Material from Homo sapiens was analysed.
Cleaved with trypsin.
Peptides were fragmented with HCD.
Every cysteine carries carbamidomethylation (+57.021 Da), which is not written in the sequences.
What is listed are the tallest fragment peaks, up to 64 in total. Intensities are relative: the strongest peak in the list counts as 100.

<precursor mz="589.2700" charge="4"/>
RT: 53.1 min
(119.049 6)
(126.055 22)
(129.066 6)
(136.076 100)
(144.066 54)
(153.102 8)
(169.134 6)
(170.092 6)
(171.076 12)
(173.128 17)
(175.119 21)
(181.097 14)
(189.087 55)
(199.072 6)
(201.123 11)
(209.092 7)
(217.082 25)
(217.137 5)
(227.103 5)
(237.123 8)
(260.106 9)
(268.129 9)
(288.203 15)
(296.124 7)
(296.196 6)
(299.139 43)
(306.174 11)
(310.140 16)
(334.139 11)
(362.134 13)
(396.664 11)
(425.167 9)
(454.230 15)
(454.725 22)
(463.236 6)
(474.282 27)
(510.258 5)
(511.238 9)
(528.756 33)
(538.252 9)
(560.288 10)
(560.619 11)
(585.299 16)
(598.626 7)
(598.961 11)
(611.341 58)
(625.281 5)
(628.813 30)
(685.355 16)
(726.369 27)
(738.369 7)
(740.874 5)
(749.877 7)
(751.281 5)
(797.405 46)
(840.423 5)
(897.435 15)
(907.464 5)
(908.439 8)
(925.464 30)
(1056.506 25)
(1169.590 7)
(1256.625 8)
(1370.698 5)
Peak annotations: y1 +R at 175.119 | y2 +L at 288.203 | y3 +W at 474.282 | y4 +H at 611.341 | y4^2 at 306.174 | y5 +D at 726.369 | y6 +A at 797.405 | y7 +Q at 925.464 | y7^2 at 463.236 | y8 +M at 1056.506 | y8^2 at 528.756 | y9 +L at 1169.590 | y9^2 at 585.299 | y10 +S at 1256.625 | y10^2 at 628.813 | y11^2 +L at 685.355 | y12^2 +E at 749.877 | b2 +DT at 217.082 | y7-NH3 at 908.439 | y7-H2O^2 at 454.230 | y7-NH3^2 at 454.725 | y12-H2O^2 at 740.874 | y15-H2O^2 at 897.435 | b2-H2O at 199.072 | b3-H2O at 362.134 | a2 at 189.087 | int LS-CO at 173.128 | int LS at 201.123 | int PE-H2O at 209.092 | int PE at 227.103 | int MQ at 260.106 | imm. Y at 136.076
Best candidate: DTYYDTPELSLMQADHWLR (0.90)
Mods: none
Calculated monoisotopic mass: 2353.0685 Da
Mass error: -7.5 ppm
Share of listed intensity explained: 66%
Backbone bonds with an ion: 13 of 18
Species: Homo sapiens